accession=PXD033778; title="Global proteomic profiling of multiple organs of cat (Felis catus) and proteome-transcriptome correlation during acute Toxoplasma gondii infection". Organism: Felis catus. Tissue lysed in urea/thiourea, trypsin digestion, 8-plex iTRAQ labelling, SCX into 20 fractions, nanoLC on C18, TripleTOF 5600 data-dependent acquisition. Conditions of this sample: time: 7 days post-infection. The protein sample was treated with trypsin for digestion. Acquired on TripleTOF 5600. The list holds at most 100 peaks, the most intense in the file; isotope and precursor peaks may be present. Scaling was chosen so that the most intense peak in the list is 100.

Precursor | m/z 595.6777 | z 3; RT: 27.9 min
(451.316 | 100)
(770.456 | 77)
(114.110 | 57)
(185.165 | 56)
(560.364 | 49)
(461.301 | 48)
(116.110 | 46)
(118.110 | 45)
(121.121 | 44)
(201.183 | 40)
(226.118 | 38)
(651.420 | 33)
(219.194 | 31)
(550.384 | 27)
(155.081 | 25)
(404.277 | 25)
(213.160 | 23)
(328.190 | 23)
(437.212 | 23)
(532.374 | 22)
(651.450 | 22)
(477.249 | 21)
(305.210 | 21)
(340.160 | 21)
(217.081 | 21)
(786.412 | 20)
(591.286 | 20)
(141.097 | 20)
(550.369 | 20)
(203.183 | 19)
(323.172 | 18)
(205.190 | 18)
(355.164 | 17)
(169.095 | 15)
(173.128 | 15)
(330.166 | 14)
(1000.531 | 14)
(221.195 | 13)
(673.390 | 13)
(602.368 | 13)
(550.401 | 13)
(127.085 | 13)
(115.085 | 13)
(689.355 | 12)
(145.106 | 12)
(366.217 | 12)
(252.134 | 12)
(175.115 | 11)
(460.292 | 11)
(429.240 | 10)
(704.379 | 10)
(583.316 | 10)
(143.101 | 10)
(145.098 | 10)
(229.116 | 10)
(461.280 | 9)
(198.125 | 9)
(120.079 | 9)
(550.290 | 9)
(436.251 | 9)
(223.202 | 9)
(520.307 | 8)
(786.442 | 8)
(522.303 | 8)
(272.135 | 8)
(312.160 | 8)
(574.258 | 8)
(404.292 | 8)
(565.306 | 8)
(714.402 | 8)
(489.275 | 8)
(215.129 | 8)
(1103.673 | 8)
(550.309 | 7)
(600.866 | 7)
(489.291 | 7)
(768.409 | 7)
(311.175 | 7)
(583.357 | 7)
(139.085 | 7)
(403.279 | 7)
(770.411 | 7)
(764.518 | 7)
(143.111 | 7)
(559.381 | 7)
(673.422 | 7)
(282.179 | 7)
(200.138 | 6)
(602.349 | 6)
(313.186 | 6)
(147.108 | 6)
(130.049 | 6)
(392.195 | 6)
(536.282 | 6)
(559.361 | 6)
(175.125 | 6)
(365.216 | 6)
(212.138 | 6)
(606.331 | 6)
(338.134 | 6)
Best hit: [iTRAQ8plex]-VGVPQETPALTVNR (secure, 99%)
Modifications: an iTRAQ 8-plex tag on the N-terminus
Molecular formula: C71[13C]7H133N22[15N]O24
Calculated mass: 1784.0099 Da
Precursor error: +0.8 ppm
Backbone bonds with an ion: 10 of 13
Protein match: Acetyl-CoA acyltransferase 2 (ACAA2, A0ABI7Y556)
Protein's organism: Felis catus
Measured neutral mass: 1784.011 Da
Fragment assignments:
* 114.110 = tag reporter
* 116.110 = tag reporter
* 118.110 = tag reporter
* 121.121 = tag reporter
* 175.115 = y1
* 272.135 = y2-17
* 305.210 = whole tag
* 328.190 = y6-18^2
* 404.277 = b1
* 436.251 = y8^2
* 461.301 = b2
* 489.275 = y4
* 532.374 = a3
* 560.364 = b3
* 602.368 = y5
* 673.390 = y6
* 770.456 = y7
* 1000.531 = y9